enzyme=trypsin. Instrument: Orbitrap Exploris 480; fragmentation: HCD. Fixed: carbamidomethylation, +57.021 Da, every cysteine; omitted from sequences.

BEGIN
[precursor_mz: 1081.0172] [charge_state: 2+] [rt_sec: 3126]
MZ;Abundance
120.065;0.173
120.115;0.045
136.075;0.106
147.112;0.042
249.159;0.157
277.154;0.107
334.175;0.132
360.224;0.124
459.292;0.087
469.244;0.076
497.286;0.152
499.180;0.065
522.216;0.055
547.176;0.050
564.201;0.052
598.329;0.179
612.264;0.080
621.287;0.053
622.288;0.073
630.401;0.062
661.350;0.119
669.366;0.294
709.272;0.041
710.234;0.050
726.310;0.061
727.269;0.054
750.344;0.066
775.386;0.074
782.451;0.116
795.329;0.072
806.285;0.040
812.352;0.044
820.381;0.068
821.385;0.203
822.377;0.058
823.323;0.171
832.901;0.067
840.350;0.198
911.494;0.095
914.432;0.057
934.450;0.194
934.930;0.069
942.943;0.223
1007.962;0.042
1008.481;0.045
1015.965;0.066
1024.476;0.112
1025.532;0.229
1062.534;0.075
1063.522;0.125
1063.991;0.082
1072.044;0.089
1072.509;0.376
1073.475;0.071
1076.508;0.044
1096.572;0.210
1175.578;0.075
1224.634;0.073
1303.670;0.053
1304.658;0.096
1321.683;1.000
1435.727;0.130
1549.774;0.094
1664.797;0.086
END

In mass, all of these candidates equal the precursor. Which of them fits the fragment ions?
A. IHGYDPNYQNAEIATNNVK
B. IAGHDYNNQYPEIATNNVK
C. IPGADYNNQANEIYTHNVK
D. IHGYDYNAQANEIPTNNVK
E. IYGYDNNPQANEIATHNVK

Answer: E
The number of matched b and y ions is 4 for A, 4 for B, 6 for C, 4 for D and 26 for E.

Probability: 0.99
Peak labels: [(1321.683, "y12"), (1072.509, "p-17^2"), (669.366, "y6"), (1025.532, "y9"), (942.943, "y17^2"), (1096.572, "y10"), (840.350, "b7"), (598.329, "y5"), (823.323, "b7-17"), (249.159, "a2"), (497.286, "y4"), (334.175, "b3"), (1435.727, "y13"), (360.224, "y3"), (661.350, "y12^2"), (782.451, "y7"), (1024.476, "y18^2"), (277.154, "b2"), (136.075, "immonium Y"), (1304.658, "y12-17"), (911.494, "y8"), (1549.774, "y14"), (1664.797, "y15"), (612.264, "b5"), (775.386, "y14^2"), (1224.634, "y11"), (832.901, "y15^2"), (1015.965, "y18-17^2"), (499.180, "internal-YGYD"), (726.310, "b6"), (914.432, "y16^2"), (1303.670, "y12-18"), (812.352, "a7"), (147.112, "y1"), (1007.962, "b18^2")]